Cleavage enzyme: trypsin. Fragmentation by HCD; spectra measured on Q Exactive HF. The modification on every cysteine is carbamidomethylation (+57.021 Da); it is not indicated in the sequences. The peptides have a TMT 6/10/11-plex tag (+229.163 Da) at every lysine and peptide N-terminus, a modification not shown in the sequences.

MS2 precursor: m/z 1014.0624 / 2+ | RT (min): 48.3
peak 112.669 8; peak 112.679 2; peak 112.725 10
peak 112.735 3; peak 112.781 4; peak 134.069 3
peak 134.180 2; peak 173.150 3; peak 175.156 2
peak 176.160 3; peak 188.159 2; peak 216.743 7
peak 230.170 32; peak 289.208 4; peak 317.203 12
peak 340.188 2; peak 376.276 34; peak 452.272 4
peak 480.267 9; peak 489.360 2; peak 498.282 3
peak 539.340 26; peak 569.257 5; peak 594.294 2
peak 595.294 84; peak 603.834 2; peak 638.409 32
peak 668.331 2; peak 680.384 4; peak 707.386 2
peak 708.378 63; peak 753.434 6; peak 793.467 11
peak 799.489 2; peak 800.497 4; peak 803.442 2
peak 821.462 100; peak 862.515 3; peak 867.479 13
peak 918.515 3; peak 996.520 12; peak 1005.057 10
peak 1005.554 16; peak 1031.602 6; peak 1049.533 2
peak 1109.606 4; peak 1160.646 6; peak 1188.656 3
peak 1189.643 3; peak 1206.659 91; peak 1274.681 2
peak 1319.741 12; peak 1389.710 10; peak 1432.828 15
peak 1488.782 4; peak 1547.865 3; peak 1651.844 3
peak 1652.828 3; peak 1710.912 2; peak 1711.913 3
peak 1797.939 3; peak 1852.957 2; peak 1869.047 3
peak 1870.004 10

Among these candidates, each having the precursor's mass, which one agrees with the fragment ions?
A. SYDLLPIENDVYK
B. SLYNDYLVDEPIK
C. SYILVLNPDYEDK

Option: A; peptide: SYDLLPIENDVYK. Looking at matched b and y ions, we get 25 for A, 6 for B and 6 for C.

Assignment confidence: confident, 99%
Fragment matches: [(230.170, "cleaved tag"), (289.208, "a1"), (317.203, "b1"), (340.188, "int PIE"), (376.276, "y1"), (452.272, "a2"), (480.267, "b2"), (539.340, "y2"), (569.257, "int PIEND"), (595.294, "b3"), (603.834, "y8 2+"), (638.409, "y3"), (668.331, "int PIENDV"), (680.384, "a4"), (708.378, "b4"), (753.434, "y4"), (793.467, "a5"), (821.462, "b5"), (867.479, "y5"), (918.515, "b6"), (996.520, "y6"), (1005.057, "precursor-H2O 2+"), (1005.554, "precursor-NH3 2+"), (1031.602, "b7"), (1109.606, "y7"), (1160.646, "b8"), (1188.656, "y8-H2O"), (1206.659, "y8"), (1274.681, "b9"), (1319.741, "y9"), (1389.710, "b10"), (1432.828, "y10"), (1488.782, "b11"), (1547.865, "y11"), (1651.844, "b12"), (1710.912, "y12"), (1711.913, "y12 13C")]